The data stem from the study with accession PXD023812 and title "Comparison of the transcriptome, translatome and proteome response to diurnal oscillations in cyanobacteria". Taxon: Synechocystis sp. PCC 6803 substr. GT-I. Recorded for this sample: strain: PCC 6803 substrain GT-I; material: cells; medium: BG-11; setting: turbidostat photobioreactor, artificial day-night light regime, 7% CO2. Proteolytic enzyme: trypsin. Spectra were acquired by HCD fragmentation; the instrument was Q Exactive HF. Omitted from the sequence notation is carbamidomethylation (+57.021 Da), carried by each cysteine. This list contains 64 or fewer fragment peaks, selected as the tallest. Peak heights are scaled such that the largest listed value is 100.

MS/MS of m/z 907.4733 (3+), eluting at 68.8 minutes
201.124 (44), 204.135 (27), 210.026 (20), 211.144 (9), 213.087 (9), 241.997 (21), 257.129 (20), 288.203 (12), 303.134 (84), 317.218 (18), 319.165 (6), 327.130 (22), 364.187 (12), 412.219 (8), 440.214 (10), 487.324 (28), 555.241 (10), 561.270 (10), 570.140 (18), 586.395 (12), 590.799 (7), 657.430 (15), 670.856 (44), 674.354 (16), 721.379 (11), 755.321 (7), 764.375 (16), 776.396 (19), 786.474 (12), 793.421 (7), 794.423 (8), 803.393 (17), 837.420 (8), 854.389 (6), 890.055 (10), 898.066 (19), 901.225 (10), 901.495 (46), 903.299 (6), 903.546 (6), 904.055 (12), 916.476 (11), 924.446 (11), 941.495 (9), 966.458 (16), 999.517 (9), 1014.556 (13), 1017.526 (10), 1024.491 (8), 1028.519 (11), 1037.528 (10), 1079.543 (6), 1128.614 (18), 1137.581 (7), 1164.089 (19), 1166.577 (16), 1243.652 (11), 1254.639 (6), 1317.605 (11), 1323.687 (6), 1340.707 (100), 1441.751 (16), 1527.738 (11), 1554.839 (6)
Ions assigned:
b2	201.124
y2	204.135
int(PD)	213.087
y3	317.218
int(PDN)	327.130
b3	364.187
int(PDNI)	440.214
y5	487.324
int(PDNID)	555.241
int(PFTTN)	561.270
y6	586.395
y7	657.430
y13++	670.856
int(PFTTNI)	674.354
y14++	721.379
y8	786.474
y9	901.495
b8	924.446
b9	1037.528
b10	1166.577
y12	1243.652
y13-NH3	1323.687
y13	1340.707
y14	1441.751
y15	1554.839
Plausible peptides:
1. TVYPFTTNIELTPDNIDEAVGLIGK - high
Formula: C123H194N28O41
Matched intensity: 50%
Cleavages seen: 15 of 24
Source protein: Slr0105 protein (slr0105, Q55876)
Residues: 138-162
Observed mass: 2719.398 Da
Order not shown by the fragments: T1-V2, P4-N8, D14-I16, G21-L22, G24-K25